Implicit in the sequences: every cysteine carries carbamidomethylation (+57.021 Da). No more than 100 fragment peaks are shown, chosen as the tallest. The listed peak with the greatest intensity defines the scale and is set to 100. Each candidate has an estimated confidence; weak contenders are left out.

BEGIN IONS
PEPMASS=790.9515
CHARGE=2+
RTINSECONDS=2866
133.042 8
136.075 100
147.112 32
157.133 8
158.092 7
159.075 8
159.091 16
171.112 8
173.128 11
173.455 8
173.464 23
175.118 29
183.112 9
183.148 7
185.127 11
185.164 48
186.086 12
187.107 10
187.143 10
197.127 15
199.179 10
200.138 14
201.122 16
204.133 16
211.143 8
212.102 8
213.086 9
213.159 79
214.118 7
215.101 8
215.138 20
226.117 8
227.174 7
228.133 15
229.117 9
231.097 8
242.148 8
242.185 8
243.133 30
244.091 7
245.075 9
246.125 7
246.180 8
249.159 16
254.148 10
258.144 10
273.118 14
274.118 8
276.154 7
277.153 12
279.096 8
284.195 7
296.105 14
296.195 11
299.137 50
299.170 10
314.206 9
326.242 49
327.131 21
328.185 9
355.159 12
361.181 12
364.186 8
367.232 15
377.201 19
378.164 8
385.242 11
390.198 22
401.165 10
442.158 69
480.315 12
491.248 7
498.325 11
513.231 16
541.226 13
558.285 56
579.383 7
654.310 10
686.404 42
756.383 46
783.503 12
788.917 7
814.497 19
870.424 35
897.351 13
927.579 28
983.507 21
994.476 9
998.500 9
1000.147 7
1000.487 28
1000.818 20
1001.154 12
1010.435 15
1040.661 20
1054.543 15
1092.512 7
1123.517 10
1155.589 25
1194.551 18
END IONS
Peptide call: YYDVILKPIVTEK
Confidence in the match: almost certain
Elemental formula: C76H121N15O21
Precursor mass error: +1.5 ppm
Explained intensity: 32%
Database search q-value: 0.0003
Interpreted peaks:
136.075,immonium Y
442.158,b_3
299.137,a_2
326.242,internal-VIL
686.404,y_6
147.112,y_1
927.579,y_8
327.131,b_2
1040.661,y_9
814.497,y_7
377.201,y_3
513.231,a_4
541.226,b_4
296.195,internal-IVT-H2O
258.144,y_2-H2O
654.310,b_5
328.185,internal-DVI
314.206,internal-IVT
378.164,internal-YDV
491.248,internal-YDVI
276.154,y_2

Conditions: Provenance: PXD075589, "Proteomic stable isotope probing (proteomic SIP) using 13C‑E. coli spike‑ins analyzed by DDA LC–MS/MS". Benchmarking of proteomic stable isotope probing: peptides from E. coli grown with defined 13C enrichment (2%, 5%, 50%) were spiked into mouse fecal microbiome peptides at 10:1 or 100:1 ratios, in triplicate. The aim was to assess detection and atom% quantification of labeled peptides in a complex community background. The sample: organism: mouse gut microbiome with Escherichia coli spike-in; material: feces peptides spiked with E. coli peptides; treatment: 13C-labeled E. coli peptide spike-in; dose: 50 atom% 13C. Digestion protease: trypsin. Fragmentation was carried out by HCD, with Orbitrap Fusion as the instrument.